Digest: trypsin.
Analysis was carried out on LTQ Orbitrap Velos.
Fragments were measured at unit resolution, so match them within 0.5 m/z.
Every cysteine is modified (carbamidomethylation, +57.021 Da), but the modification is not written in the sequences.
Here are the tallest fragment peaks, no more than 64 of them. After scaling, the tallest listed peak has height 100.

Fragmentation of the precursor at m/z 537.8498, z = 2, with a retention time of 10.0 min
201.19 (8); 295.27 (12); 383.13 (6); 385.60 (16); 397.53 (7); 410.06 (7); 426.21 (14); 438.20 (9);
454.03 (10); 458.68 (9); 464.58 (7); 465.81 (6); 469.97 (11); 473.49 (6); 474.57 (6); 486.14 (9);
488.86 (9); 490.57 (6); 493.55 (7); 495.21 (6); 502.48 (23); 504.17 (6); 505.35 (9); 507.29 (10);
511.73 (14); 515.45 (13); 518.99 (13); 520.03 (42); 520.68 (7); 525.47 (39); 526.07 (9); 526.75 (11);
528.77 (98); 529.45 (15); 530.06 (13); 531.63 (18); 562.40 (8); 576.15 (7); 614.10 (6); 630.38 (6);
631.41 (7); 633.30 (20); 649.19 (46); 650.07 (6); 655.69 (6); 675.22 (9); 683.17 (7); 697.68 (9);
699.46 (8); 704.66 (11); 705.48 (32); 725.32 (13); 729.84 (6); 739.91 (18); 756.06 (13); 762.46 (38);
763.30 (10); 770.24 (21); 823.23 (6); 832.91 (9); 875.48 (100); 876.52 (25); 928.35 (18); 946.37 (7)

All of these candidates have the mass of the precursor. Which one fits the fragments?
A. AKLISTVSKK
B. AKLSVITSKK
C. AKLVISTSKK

Chosen: A (AKLISTVSKK). Count the b and y ions that match: 10 for A, 8 for B and 7 for C.

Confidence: confident
Marked peaks:
mz,ion
562.40,y5
649.19,y6
762.46,y7
875.48,y8
438.20,y8^2
502.48,y9^2
426.21,b4
928.35,b9
631.41,y6-18
295.27,b3-18
495.21,b5-18
528.77,prec-18^2
650.07,y6 M+1
763.30,y7 M+1
876.52,y8 M+1